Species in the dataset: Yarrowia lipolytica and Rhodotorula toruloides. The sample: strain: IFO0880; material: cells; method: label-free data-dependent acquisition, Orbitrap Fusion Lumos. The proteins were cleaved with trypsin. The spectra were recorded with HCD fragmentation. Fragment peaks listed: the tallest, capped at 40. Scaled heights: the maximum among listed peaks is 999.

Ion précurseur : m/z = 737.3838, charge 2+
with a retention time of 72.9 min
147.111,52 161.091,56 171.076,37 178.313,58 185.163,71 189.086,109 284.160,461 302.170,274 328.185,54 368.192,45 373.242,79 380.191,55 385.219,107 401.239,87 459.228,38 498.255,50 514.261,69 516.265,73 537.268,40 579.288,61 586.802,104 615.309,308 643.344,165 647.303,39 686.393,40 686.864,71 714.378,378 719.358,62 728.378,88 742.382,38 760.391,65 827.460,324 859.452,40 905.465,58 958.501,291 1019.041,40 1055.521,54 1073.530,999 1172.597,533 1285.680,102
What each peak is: 147.111 y1 | 385.219 y3 | 514.261 y4 | 615.309 y5 | 714.378 y6 | 827.460 y7 | 958.501 y8 | 1073.530 y9 | 537.268 y9++ | 1172.597 y10 | 586.802 y10++ | 1285.680 y11 | 643.344 y11++ | 686.864 y12++ | 189.086 b2 | 302.170 b3 | 401.239 b4 | 516.265 b5 | 647.303 b6 | 760.391 b7 | 859.452 b8 | 368.192 y3-NH3 | 1055.521 y9-H2O | 171.076 b2-H2O | 284.160 b3-H2O | 498.255 b5-H2O | 742.382 b7-H2O | 161.091 a2 | 373.242 a4 | 728.378 p-H2O++ | 328.185 int(LVD) | 459.228 int(LVDM)
Likeliest peptide: TSLVDMLVTETHK, probability 99%
Mods: none; Molecular formula: C63H108N16O22S; Share of listed intensity explained: 92%; Bonds covered: 11 of 12; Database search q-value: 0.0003; Precursor neutral mass: 1472.753 Da; Order not shown by the fragments: T11-H12